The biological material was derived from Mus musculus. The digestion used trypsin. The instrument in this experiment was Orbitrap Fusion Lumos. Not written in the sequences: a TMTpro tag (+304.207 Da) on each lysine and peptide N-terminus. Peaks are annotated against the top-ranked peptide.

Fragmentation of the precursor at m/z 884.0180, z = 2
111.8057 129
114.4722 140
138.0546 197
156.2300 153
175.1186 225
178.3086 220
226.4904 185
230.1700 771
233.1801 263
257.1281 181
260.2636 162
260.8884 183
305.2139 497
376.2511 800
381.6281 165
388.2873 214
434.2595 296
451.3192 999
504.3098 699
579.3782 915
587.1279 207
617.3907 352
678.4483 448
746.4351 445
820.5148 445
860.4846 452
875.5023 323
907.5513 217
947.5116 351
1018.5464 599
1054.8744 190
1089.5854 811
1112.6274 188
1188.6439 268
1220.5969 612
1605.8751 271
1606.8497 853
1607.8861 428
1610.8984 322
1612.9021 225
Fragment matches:
- 305.2139: intact tag
- 376.2511: b1
- 451.3192: y1
- 504.3098: b2
- 579.3782: y2
- 617.3907: b3
- 678.4483: y3
- 746.4351: b4
- 820.5148: y5
- 860.4846: b5
- 875.5023: parent-NH3^2+
- 907.5513: y6
- 947.5116: b6
- 1018.5464: b7
- 1089.5854: b8
- 1188.6439: b9
What it could be:
1. AQIENSAAVQK (prob. 99%)
Modified residues: only the fixed ones
Elemental formula: C64[13C]14H133N17[15N]4O24
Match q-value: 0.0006
Termini: one end was not made by the enzyme